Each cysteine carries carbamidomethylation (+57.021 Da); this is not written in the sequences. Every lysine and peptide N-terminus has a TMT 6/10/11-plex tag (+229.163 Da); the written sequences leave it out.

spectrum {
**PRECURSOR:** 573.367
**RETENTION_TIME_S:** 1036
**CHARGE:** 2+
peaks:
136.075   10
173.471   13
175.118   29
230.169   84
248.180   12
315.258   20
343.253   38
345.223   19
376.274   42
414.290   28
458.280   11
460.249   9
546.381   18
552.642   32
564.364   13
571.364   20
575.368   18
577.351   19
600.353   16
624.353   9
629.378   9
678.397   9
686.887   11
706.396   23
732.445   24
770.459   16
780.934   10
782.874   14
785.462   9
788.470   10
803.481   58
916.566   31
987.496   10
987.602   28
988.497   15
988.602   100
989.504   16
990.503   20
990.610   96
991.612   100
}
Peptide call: LAGEGLK
Estimated confidence: 0.85
Alternative assignments: LAGEAVK (0.10)
Modified residues: only the fixed ones
Chemical formula: C46[13C]8H94N10[15N]2O14
Bonds covered: 4 of 6
Source protein: General negative regulator of transcription subunit (CTHT_0046170, G0S9K1)
Location: 338-344
Stretches of unproven order: G3-E4, G5-L6
Peak assignments, assuming the first: 230.169 (whole tag), 803.481 (y6), 376.274 (y1), 343.253 (b1), 414.290 (b2), 732.445 (y5), 315.258 (a1), 546.381 (y3), 770.459 (b6), 600.353 (b4), 564.364 (precursor-H2O(2+)), 785.462 (y6-H2O)

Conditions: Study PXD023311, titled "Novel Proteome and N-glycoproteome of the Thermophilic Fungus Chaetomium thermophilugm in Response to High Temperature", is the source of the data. The sample was obtained from Thermochaetoides thermophila. Digestion: trypsin. Instrument and fragmentation method: Q Exactive Plus, HCD.